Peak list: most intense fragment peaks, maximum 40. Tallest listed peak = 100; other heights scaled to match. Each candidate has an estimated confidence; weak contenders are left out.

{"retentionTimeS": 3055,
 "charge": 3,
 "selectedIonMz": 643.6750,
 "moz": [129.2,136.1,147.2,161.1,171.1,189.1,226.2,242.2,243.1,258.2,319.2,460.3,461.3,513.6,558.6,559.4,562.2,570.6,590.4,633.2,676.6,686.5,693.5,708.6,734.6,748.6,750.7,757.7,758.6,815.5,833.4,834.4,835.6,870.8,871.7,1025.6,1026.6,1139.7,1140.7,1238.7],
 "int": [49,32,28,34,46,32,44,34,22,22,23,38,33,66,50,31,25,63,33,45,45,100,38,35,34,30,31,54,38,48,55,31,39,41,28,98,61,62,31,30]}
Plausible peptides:
#1 STAGNFLVNPLEPKNAEK (0.99)
Monoisotopic mass: 1928.0003 Da | Precursor error: +1.5 ppm | Cleavages seen: 9 of 17 | Protein match: SRSF protein kinase 1 (SRPK1, Q96SB4) | Protein positions: 473-490 | Species: Homo sapiens
Ions assigned: 686.5 y6, 1025.6 y9, 513.6 y9^2, 570.6 y10^2, 1139.7 y10, 1026.6 y9 13C, 129.2 y1-H2O, 815.5 y7, 171.1 b2-H2O, 676.6 y12^2, 870.8 y16^2, 835.6 y15^2, 161.1 a2, 242.2 b3-H2O, 189.1 b2, 1140.7 y10 13C, 1238.7 y11, 147.2 y1, 562.2 y10-NH3^2, 258.2 y2-H2O

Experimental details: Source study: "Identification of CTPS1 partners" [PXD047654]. Organism: Homo sapiens. Proteins were proteolysed with trypsin. Instrument = Orbitrap Fusion; fragmentation = HCD. The fragment scans are low resolution (about ±0.5 m/z).